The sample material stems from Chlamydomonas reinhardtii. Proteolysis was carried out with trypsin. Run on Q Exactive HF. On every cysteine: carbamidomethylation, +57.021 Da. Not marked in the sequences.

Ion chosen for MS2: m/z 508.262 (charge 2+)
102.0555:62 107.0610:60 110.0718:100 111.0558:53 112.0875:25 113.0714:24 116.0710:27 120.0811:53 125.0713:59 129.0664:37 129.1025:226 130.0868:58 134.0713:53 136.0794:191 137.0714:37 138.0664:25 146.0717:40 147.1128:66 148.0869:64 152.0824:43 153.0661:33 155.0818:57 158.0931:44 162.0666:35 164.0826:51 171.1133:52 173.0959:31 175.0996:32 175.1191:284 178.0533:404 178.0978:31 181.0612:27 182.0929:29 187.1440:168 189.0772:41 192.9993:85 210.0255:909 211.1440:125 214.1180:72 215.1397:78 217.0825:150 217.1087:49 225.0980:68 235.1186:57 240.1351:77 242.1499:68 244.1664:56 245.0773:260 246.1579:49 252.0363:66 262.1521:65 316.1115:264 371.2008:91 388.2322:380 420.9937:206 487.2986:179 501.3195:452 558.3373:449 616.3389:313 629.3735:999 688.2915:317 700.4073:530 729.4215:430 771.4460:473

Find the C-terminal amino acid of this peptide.
Arginine, R.

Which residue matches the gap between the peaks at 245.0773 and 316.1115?
Observed difference: 71.0342. Matching residue: alanine (A). Residue mass: 71.0371.

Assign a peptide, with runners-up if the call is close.
1) DEAAAAVAAAR (confidence 99%)

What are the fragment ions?
175.12 y1 | 246.16 y2 | 388.23 y4 | 487.30 y5 | 558.34 y6 | 629.37 y7 | 700.41 y8 | 771.45 y9 | 245.08 b2 | 316.11 b3 | 158.09 y1-NH3 | 371.20 y4-NH3 | 217.08 a2 | 171.11 internal AV | 214.12 internal AAA | 242.15 internal AAV | 102.06 imm E | 112.09 imm R-NH3

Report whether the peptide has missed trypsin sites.
None present.

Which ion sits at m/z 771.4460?
The ion observed at m/z 771.4460 is y9. It represents the last 9 residues (AAAAVAAAR), charge 1+.